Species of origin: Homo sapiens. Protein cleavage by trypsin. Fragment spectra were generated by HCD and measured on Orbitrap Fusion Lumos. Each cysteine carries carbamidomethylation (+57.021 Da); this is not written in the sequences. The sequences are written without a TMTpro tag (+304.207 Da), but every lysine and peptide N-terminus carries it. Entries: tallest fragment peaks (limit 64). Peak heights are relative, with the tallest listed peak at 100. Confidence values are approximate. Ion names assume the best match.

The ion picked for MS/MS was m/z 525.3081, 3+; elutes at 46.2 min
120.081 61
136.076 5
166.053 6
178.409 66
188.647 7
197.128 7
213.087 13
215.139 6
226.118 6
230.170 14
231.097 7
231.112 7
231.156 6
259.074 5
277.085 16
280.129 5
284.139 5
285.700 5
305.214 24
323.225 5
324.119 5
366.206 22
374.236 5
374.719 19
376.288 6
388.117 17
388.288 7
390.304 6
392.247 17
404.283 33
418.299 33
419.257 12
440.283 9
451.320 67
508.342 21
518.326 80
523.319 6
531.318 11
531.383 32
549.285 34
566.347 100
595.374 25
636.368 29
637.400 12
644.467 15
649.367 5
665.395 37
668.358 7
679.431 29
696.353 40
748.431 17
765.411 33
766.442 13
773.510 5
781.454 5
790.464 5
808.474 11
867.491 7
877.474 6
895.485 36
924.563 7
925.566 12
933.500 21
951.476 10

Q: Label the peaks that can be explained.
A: 451.320 y1 +K | 566.347 y2 +D | 679.431 y3 +I | 808.474 y4 +E | 404.283 b1 +V | 518.326 b2 +N | 665.395 b3 +F | 766.442 b4 +T | 895.485 b5 +E | 790.464 y4-H2O | 748.431 b4-H2O | 877.474 b5-H2O | 376.288 a1 | 637.400 a3 | 867.491 a5 | 213.087 internal TE-H2O | 231.097 internal TE | 120.081 immonium F | 305.214 cleaved tag

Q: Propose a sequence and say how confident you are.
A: {"VNFTEIDK": "99%"}

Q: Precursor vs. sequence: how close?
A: The mass error is +1.0 ppm, as the calculated m/z is 525.3076.